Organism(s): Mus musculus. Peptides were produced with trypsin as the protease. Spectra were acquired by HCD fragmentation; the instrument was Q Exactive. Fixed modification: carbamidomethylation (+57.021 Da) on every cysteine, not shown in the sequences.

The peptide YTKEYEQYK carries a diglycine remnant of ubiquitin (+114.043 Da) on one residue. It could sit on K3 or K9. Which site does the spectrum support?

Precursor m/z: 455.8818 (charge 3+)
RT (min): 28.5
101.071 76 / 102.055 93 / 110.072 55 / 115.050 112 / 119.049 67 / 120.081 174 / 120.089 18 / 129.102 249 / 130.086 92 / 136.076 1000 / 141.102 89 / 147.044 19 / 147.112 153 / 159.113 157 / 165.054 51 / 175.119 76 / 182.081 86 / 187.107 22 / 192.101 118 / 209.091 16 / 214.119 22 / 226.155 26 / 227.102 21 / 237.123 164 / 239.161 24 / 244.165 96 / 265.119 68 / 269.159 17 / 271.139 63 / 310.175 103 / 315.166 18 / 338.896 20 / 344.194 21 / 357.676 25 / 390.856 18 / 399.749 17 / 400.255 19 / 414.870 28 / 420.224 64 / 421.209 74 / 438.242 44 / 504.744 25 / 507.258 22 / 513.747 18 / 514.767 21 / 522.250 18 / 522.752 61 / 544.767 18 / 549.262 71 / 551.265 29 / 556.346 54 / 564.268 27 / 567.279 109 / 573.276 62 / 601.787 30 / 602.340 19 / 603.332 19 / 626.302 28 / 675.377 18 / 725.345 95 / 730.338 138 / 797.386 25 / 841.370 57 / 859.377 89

The fragment evidence, y1 at 147.112, y4 at 567.279 and y5 at 730.338, agrees with K3 but not with K9. YTK[GG]EYEQYK, with K3 as the site.

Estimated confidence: almost certain, 99%
Marked peaks: 147.112 = y1, 310.175 = y2, 438.242 = y3, 567.279 = y4, 730.338 = y5, 859.377 = y6, 551.265 = y7^2, 601.787 = y8^2, 265.119 = b2, 507.258 = b3, 129.102 = y1-H2O, 130.086 = y1-NH3, 420.224 = y3-H2O, 421.209 = y3-NH3, 549.262 = y4-H2O, 841.370 = y6-H2O, 237.123 = a2, 344.194 = internal TK[GG], 101.071 = imm. Q, 102.055 = imm. E, 136.076 = imm. Y